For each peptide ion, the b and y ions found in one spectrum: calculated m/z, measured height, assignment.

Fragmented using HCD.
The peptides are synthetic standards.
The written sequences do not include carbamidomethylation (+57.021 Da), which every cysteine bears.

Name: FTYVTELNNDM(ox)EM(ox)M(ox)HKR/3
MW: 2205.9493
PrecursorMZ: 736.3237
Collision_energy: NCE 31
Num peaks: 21
175.1190 63 y1
249.1234 63 b2
303.2139 28 y2
412.1867 25 b3
440.2728 17 y3
505.7144 6 y7^2
511.2551 7 b4
587.3082 11 y4
620.2494 10 y9^2
677.2709 28 y10^2
733.8129 34 y11^2
798.3342 27 y12^2
848.8580 100 y13^2
863.3862 11 y6
898.3922 52 y14^2
979.9239 27 y15^2
1010.4216 10 y7
1030.4478 10 y16^2
1125.4486 8 y8
1239.4915 8 y9
1353.5344 6 y10

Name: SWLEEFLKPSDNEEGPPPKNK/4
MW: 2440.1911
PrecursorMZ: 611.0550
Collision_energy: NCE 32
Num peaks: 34
147.1128 14 y1
261.1557 14 y2
274.1186 100 b2
292.1818 2 y5^2
340.7081 25 y6^2
369.2189 20 y7^2
387.2027 7 b3
389.2507 4 y3
433.7402 9 y8^2
470.2283 5 y13^3
486.3035 16 y4
512.9266 2 y14^3
516.2453 2 b4
555.2829 7 y10^2
583.3562 36 y5
599.6441 5 y16^3
642.6583 7 y17^3
656.3124 5 y12^2
680.4090 29 y6
685.6725 16 y18^3
704.8388 42 y13^2
723.3672 38 y19^3
737.4304 48 y7
768.8863 19 y14^2
792.3563 2 b6
825.4283 7 y15^2
866.4730 18 y8
898.9625 9 y16^2
905.4404 2 b7
963.4838 15 y17^2
995.5156 2 y9
1028.0051 6 y18^2
1109.5586 2 y10
1408.6703 11 y13

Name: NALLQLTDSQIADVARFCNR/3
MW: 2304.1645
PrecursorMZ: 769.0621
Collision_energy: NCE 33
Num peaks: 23
175.1190 9 y1
186.0873 44 b2
289.1619 1 y2
299.1714 100 b3
412.2554 13 b4
461.7374 29 y7^2
519.2509 1 y8^2
540.3140 5 b5
554.7695 3 y9^2
596.2609 6 y4
611.3115 6 y10^2
653.3981 3 b6
675.3408 5 y11^2
718.8568 82 y12^2
752.3621 1 y5
776.3702 22 y13^2
826.8941 87 y14^2
883.4362 92 y15^2
922.4676 16 y7
947.4655 75 y16^2
1004.0074 84 y17^2
1009.0122 1 b18^2
1060.5494 17 y18^2

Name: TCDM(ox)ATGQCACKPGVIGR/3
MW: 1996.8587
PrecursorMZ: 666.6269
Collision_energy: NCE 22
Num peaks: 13
262.0856 37 b2
299.6872 2 y6^2
377.1125 9 b3
524.1479 6 b4
559.2839 2 y10^2
595.1851 6 b5
598.3671 11 y6
651.8239 26 y12^2
696.2327 5 b6
702.3477 34 y13^2
737.8663 23 y14^2
811.3840 18 y15^2
868.8975 100 y16^2

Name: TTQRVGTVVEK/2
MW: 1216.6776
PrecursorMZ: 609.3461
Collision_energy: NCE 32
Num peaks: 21
147.1128 50 y1
203.1026 6 b2
276.1554 48 y2
372.7036 5 b7^2
375.2238 26 y3
422.2378 8 b8^2
471.7720 2 b9^2
474.2922 3 y4
487.2623 11 b4
508.2984 6 y9^2
558.8222 6 y10^2
586.3307 5 b5
632.3614 7 y6
643.3522 6 b6
731.4298 6 y7
744.3999 35 b7
843.4683 100 b8
887.5309 3 y8
942.5367 90 b9
1015.5895 10 y9
1071.5793 77 b10

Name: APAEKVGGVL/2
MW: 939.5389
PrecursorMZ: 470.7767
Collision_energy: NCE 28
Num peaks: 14
132.1019 11 y1
169.0972 14 b2
231.1703 2 y2
240.1343 3 b3
369.1768 2 b4
405.2294 3 b9^2
435.2582 100 y9^2
572.3766 5 y6
596.3402 2 b6
701.4192 10 y7
710.3832 4 b8
772.4564 30 y8
809.4516 9 b9
869.5091 5 y9

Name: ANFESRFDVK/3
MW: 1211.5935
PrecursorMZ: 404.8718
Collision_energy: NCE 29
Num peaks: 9
147.1128 49 y1
186.0873 20 b2
246.1812 100 y2
376.2085 15 y6^2
440.7298 7 y7^2
508.2766 3 y4
514.2640 23 y8^2
571.2855 8 y9^2
751.4097 15 y6

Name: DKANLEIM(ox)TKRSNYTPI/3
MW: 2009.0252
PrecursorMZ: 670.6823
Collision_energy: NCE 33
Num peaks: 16
229.1547 100 y2
244.1292 7 b2
315.1663 6 b3
330.2024 4 y3
429.2092 3 b4
542.2933 4 b5
671.3359 4 b6
734.8768 1 y12^2
759.3907 2 b13^2
784.4199 3 b7
791.4189 1 y13^2
840.9223 2 b14^2
848.4404 2 y14^2
850.4418 4 y7
883.9589 4 y15^2
891.4462 10 b15^2

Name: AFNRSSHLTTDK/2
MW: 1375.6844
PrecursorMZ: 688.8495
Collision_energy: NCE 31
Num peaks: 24
147.1128 23 y1
219.1128 4 b2
262.1397 32 y2
363.1874 44 y3
400.6935 26 b7^2
457.2356 24 b8^2
464.2351 53 y4
489.2568 8 b4
507.7594 32 b9^2
558.2833 10 b10^2
576.2889 7 b5
577.3192 20 y5
579.7968 4 y10^2
615.7968 100 b11^2
653.3309 4 y11^2
663.3209 9 b6
714.3781 7 y6
800.3798 45 b7
888.4421 5 y8
913.4639 54 b8
1014.5115 21 b9
1115.5592 10 b10
1158.5862 3 y10
1230.5862 21 b11

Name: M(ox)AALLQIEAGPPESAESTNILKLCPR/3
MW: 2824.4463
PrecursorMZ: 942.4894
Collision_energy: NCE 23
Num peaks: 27
219.0798 36 b2
272.1717 5 y2
290.1169 39 b3
403.2010 50 b4
432.2024 9 y3
516.2850 34 b5
545.2864 7 y4
644.3436 27 b6
673.3814 7 y5
744.8956 2 y13^2
757.4277 27 b7
786.4655 5 y6
857.9432 5 y15^2
886.4703 11 b8
906.4697 100 y16^2
934.9803 95 y17^2
957.5074 16 b9
970.4990 52 y18^2
1014.5289 14 b10
1035.0203 89 y19^2
1091.5623 66 y20^2
1155.5916 59 y21^2
1201.6721 5 y10
1212.1335 43 y22^2
1268.6757 20 y23^2
1304.1942 5 y24^2
1488.7839 2 y13

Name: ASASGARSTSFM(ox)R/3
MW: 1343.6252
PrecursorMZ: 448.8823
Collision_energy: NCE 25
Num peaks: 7
159.0764 19 b2
486.2400 2 y8^2
514.7507 22 y9^2
556.2548 1 y4
558.2667 67 y10^2
593.7853 100 y11^2
637.3013 47 y12^2

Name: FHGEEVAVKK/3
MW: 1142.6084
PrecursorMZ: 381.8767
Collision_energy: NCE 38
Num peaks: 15
147.1128 31 y1
187.6417 2 y3^2
223.1603 9 y4^2
236.1030 2 b4^2
275.2078 72 y2
285.1346 100 b2
342.1561 27 b3
374.2762 25 y3
445.3133 50 y4
471.1987 30 b4
544.3817 6 y5
600.2413 36 b5
673.4243 3 y6
699.3097 7 b6
859.4883 1 y8

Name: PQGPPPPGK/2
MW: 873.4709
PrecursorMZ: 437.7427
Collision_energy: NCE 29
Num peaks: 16
147.1128 16 y1
204.1343 9 y2
226.1186 58 b2
283.1401 16 b3
296.6763 6 y6^2
301.1870 36 y3
380.1928 22 b4
389.2163 3 y8^2
398.2398 50 y4
477.2456 16 b5
495.2926 48 y5
574.2984 6 b6
592.3453 29 y6
649.3668 100 y7
728.3726 3 b8
777.4254 19 y8

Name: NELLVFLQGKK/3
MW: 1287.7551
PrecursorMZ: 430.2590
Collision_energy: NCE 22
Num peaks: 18
147.1128 4 y1
230.6475 1 y4^2
244.0928 25 b2
287.1896 4 y5^2
332.2292 8 y3
357.1768 10 b3
360.7238 29 y6^2
410.2580 46 y7^2
460.2878 12 y4
466.8000 91 y8^2
470.2609 5 b4
523.3420 100 y9^2
573.3719 10 y5
587.8633 19 y10^2
716.3978 3 b6
720.4403 21 y6
819.5087 13 y7
932.5928 2 y8